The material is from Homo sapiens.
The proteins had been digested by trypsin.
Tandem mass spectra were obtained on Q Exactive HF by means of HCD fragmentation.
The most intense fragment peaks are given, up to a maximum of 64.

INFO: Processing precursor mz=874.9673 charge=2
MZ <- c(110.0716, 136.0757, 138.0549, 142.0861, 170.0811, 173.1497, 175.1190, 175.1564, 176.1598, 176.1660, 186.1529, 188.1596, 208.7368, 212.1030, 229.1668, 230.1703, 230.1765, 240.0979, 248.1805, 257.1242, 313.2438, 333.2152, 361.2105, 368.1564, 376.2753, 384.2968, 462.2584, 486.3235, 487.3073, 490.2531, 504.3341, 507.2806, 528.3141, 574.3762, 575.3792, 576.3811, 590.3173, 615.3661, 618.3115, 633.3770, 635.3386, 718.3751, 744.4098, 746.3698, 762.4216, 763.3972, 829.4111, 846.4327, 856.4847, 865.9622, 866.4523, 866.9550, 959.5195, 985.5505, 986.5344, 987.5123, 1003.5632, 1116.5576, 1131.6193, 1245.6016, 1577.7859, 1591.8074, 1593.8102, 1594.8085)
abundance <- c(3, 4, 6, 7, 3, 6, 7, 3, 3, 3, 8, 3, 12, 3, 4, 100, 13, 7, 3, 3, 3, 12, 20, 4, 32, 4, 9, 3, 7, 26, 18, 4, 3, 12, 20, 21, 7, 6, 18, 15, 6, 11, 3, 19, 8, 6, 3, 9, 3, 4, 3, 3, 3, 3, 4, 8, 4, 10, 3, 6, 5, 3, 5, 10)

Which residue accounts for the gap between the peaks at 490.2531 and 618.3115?
A gap of 128.0584 fits glutamine (Q), residue mass 128.0586.

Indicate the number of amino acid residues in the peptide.
Residue count: 10.

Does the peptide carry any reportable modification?
Yes, as follows: a TMT 6/10/11-plex tag on the N-terminus and a TMT 6/10/11-plex tag on K10.

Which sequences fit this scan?
[TMT6plex]-MEQQQLEEQK[TMT6plex]
Confidence in the match: confident, 99%
Competing matches: none

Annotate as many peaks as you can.
230.1703 is tag ion, 257.1242 is internal-QQ, 333.2152 is a1, 361.2105 is b1, 376.2753 is y1, 462.2584 is a2, 486.3235 is y2-H2O, 487.3073 is y2-NH3, 490.2531 is b2, 504.3341 is y2, 590.3173 is a3, 615.3661 is y3-H2O, 618.3115 is b3, 633.3770 is y3, 718.3751 is a4, 744.4098 is y4-H2O, 746.3698 is b4, 762.4216 is y4, 865.9622 is precursor-H2O(2+), 866.4523 is precursor-NH3(2+), 866.9550 is precursor-NH3(2+) 13C, 959.5195 is a6, 985.5505 is y6-H2O, 986.5344 is y6-NH3, 987.5123 is b6, 1003.5632 is y6, 1116.5576 is b7, 1131.6193 is y7, 1245.6016 is b8

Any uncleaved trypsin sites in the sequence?
Count: 0.

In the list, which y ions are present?
y1, y2, y3, y4, y6 and y7.

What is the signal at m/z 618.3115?
m/z 618.3115 is labelled b3, which refers to the first 3 residues (MEQ), charge 1+.

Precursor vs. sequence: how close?
The theoretical m/z is 874.9663, which gives an error of +1.2 ppm.